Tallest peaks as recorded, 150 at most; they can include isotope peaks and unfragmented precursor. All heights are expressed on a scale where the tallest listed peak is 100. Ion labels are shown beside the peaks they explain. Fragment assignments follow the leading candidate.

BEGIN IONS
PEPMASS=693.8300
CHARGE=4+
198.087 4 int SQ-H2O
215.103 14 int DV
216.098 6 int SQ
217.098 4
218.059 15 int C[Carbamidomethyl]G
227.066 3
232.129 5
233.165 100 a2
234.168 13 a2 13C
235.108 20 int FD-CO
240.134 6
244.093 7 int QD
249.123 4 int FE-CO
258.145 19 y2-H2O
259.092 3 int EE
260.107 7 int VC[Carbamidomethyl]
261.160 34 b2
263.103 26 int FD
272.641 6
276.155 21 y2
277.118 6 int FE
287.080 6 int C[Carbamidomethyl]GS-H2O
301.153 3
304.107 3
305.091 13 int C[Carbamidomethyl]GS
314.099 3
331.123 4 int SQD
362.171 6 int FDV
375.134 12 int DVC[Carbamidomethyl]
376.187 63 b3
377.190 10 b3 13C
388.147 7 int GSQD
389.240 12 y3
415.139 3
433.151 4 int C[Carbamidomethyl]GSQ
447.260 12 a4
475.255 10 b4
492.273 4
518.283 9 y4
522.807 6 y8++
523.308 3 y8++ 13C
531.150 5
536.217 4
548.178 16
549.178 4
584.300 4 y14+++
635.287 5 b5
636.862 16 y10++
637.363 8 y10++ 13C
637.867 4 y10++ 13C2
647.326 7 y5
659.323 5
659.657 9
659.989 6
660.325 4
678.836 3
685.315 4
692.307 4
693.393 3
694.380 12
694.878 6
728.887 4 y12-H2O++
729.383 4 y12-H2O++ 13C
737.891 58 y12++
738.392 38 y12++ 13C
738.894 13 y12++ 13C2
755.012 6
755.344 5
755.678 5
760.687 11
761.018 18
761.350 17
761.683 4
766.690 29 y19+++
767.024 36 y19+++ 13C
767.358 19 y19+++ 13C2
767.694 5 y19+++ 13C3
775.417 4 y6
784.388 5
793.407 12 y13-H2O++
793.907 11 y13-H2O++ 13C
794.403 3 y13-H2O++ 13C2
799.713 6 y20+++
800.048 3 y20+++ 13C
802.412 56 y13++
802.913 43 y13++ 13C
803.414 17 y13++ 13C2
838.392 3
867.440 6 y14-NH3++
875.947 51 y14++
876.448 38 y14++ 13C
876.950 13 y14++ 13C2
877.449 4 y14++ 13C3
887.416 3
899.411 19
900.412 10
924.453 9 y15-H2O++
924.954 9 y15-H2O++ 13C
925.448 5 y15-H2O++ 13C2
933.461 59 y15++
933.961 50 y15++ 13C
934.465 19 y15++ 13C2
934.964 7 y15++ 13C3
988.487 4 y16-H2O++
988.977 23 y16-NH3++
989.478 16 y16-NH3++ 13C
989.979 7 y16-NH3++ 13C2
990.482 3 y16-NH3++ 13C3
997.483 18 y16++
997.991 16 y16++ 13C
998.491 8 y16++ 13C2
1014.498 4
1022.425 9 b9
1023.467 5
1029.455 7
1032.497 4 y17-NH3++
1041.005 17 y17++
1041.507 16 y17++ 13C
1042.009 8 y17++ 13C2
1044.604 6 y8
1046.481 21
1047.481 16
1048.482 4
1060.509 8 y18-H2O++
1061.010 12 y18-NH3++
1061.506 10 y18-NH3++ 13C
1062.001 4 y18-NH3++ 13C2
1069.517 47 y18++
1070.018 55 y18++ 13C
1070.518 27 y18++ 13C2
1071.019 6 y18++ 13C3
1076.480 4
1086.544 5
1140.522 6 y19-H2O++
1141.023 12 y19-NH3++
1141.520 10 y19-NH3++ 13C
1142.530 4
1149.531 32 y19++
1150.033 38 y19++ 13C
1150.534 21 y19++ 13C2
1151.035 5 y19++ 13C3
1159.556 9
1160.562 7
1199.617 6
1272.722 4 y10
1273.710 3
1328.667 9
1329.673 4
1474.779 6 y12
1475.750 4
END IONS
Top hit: LFDVC[Carbamidomethyl]GSQDFESDLDRLKEEIEK
Probability: 99%
Formula: C119H186N30O44S
Mass error: -1.8 ppm
Explained intensity: 82%
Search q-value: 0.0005

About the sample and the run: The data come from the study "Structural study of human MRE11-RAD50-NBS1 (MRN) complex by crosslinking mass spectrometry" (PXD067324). The sample is from Homo sapiens. Experimental condition: material: purified recombinant MRN complex with ATM and DNA; strain: Expi293F (expression host); treatment: BS3 crosslinking with 80 bp dsDNA, ATP and ATM; extract: in-gel trypsin digest. The proteins had been digested by trypsin. Tandem mass spectra were obtained on Orbitrap Exploris 480. Charge deconvolution was applied to those fragments whose charge was readable.